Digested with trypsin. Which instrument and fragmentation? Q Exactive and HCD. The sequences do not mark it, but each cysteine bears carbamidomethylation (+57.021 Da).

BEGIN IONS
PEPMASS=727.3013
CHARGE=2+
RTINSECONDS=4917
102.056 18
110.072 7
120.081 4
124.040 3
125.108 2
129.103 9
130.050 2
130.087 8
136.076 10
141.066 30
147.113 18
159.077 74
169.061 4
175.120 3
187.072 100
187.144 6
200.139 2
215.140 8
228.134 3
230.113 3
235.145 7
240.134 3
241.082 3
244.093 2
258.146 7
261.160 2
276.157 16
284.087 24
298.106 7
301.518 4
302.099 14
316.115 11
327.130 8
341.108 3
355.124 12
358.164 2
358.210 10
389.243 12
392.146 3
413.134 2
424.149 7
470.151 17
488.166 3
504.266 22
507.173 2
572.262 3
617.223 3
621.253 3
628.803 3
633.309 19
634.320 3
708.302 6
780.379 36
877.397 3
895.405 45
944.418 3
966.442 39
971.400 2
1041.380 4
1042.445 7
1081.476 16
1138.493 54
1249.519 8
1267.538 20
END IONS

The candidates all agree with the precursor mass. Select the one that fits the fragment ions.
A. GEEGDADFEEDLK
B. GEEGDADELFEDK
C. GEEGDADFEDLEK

Selected: C, GEEGDADFEDLEK. Matches among the b and y ions: 12 for A, 10 for B and 14 for C.

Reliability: very strong
Marked peaks:
| m/z | ion |
|---|---|
| 147.113 | y1 |
| 276.157 | y2 |
| 389.243 | y3 |
| 504.266 | y4 |
| 633.309 | y5 |
| 780.379 | y6 |
| 895.405 | y7 |
| 966.442 | y8 |
| 1081.476 | y9 |
| 1138.493 | y10 |
| 1267.538 | y11 |
| 187.072 | b2 |
| 316.115 | b3 |
| 488.166 | b5 |
| 129.103 | y1-H2O |
| 130.087 | y1-NH3 |
| 258.146 | y2-H2O |
| 877.397 | y7-H2O |
| 1249.519 | y11-H2O |
| 169.061 | b2-H2O |
| 298.106 | b3-H2O |
| 355.124 | b4-H2O |
| 470.151 | b5-H2O |
| 159.077 | a2 |
| 244.093 | GDA internal |
| 284.087 | EGD-H2O internal |
| 302.099 | EGD internal |
| 358.164 | EDL internal |
| 392.146 | DFE internal |
| 507.173 | DFED internal |
| 102.056 | immonium E |
| 120.081 | immonium F |